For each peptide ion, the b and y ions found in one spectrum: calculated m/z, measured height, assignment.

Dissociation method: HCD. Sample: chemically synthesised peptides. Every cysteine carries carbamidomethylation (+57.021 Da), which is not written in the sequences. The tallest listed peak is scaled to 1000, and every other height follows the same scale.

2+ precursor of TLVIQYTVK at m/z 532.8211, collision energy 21
	147.113;21 = y1
	215.139;733 = b2
	246.181;15 = y2
	314.207;238 = b3
	347.229;20 = y3
	376.221;6 = y6^2+
	425.755;140 = y7^2+
	427.292;36 = b4
	482.297;31 = y8^2+
	510.292;52 = y4
	555.350;11 = b5
	638.351;178 = y5
	718.413;7 = b6
	751.435;509 = y6
	819.461;8 = b7
	850.503;1000 = y7
	918.529;4 = b8
	963.587;17 = y8

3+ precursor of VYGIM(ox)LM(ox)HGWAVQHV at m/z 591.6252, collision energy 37
	118.086;214 = y1
	255.145;1000 = y2
	263.139;180 = b2
	320.160;144 = b3
	383.204;121 = y3
	482.272;103 = y4
	553.309;137 = y5
	755.868;79 = y13^2+
	796.410;242 = y7
	933.469;194 = y8
	1291.596;70 = b11

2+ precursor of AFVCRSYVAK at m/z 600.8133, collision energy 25
	147.113;472 = y1
	218.150;578 = y2
	219.113;234 = b2
	317.218;90 = y3
	442.226;26 = y7^2+
	442.708;135 = b7^2+
	491.761;291 = y8^2+
	492.242;134 = b8^2+
	527.761;37 = b9^2+
	565.295;171 = y9^2+
	567.314;40 = y5
	721.345;33 = b6
	883.445;178 = y7
	884.408;339 = b7
	982.514;250 = y8
	983.477;1000 = b8
	1054.514;947 = b9

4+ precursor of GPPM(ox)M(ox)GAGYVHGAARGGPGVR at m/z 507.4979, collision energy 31
	155.081;244 = b2
	175.119;54 = y1
	252.134;26 = b3
	345.525;167 = y11^3+
	378.548;33 = y12^3+
	399.170;20 = b4
	420.744;15 = y9^2+
	449.254;260 = y10^2+
	451.909;29 = y14^3+
	475.588;9 = y15^3+
	494.596;61 = y16^3+
	517.784;273 = y11^2+
	543.607;72 = y17^3+
	567.318;79 = y12^2+
	592.619;96 = y18^3+
	624.970;1000 = y19^3+
	648.850;27 = y13^2+
	677.360;118 = y14^2+
	712.879;41 = y15^2+
	731.285;18 = b8
	741.390;114 = y16^2+
	814.907;76 = y17^2+
	888.425;14 = y18^2+
	894.348;19 = b9

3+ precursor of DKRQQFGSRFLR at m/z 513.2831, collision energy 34
	175.119;1000 = y1
	244.129;192 = b2
	264.648;31 = b4^2+
	288.203;125 = y2
	339.706;29 = y5^2+
	368.217;42 = y6^2+
	400.230;63 = b3
	402.212;26 = b6^2+
	435.271;145 = y3
	441.751;116 = y7^2+
	505.780;144 = y8^2+
	528.289;37 = b4
	552.289;136 = b9^2+
	569.809;434 = y9^2+
	656.347;50 = b5
	682.365;127 = b11^2+